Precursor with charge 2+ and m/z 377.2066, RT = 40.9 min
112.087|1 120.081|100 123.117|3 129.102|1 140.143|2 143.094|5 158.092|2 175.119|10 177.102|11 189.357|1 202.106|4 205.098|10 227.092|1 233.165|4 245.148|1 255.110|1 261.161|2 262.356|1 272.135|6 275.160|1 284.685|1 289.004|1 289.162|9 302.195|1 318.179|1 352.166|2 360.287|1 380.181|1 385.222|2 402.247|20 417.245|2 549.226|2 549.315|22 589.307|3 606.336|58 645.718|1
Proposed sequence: FGFLGGR
Confidence: 70%
Could also be: -
Observed mass: 752.399 Da
Peak annotations:
  112.087 immonium R-NH3
  120.081 immonium F
  158.092 y_1-NH3+
  175.119 y_1+
  177.102 a_2+
  205.098 b_2+
  233.165 int. FL-CO
  261.161 int. FL
  272.135 y_3-NH3+
  275.160 y_5++
  289.162 y_3+
  318.179 int. GFL
  352.166 b_3+
  385.222 y_4-NH3+
  402.247 y_4+
  549.315 y_5+
  589.307 y_6-NH3+
  606.336 y_6+

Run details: Sample organism: Homo sapiens. The digest was prepared with trypsin. Mass spectrometer Q Exactive, fragmentation HCD.